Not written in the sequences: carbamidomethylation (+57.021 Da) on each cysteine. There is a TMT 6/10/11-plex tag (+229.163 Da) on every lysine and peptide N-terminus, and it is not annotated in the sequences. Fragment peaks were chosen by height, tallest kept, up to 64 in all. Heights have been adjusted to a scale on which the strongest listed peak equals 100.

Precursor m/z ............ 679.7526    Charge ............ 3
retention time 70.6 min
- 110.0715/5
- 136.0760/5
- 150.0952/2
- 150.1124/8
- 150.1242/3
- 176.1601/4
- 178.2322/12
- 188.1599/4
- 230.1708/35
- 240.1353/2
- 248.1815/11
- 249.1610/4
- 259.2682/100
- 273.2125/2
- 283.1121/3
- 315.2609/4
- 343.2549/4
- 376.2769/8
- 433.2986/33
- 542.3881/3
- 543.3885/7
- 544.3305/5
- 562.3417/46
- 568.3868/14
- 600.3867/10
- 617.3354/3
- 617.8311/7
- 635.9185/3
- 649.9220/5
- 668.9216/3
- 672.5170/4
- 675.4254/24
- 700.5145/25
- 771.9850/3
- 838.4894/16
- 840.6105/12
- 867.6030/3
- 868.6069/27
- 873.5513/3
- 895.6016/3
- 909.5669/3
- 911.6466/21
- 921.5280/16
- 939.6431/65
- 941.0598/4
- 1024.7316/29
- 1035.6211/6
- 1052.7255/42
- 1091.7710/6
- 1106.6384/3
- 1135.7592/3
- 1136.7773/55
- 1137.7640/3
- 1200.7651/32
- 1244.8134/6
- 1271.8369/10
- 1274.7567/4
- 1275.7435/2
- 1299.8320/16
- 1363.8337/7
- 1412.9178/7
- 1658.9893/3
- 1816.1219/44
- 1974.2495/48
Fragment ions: 136.0760 [Imm-Y], 230.1708 [tag ion], 240.1353 [int. PAA], 315.2609 [a1], 343.2549 [b1], 376.2769 [y1], 433.2986 [y2], 544.3305 [y3-H2O], 562.3417 [y3], 600.3867 [b7^2], 672.5170 [a2], 675.4254 [y4], 700.5145 [b2], 838.4894 [y5], 840.6105 [a4], 868.6069 [b4], 911.6466 [a5], 921.5280 [y6-CH4SO], 939.6431 [b5], 1024.7316 [a6], 1052.7255 [b6], 1135.7592 [b7-CH4SO]
Best candidate: LKPAAIM[Oxidation]YIEGK
ID confidence: 0.99
Modified residues: oxidation on M7
Molecular formula: C86[13C]12H164N17[15N]3O23S
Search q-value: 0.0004
Protein match: Spore germination protein A1 (gerAA, P07868)
Measured neutral mass: 2036.236 Da
Residues whose order the peaks leave open: P3-A4

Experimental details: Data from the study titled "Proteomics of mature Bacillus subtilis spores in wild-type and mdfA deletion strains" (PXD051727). Sample source (organism): Bacillus subtilis PY79. Spores lysed in 8 M urea, reduced with TCEP, alkylated with chloroacetamide, digested with LysC and trypsin, C18 desalted, TMT10plex labelled, high-pH reversed-phase fractionated into 8 fractions; nano-UPLC C18 with Orbitrap Fusion Lumos HCD data-dependent acquisition. Conditions of this sample: strain: PY79; material: mature spores; extract: high pH reversed-phase peptide fraction; fraction: 7. The proteins had been digested by trypsin.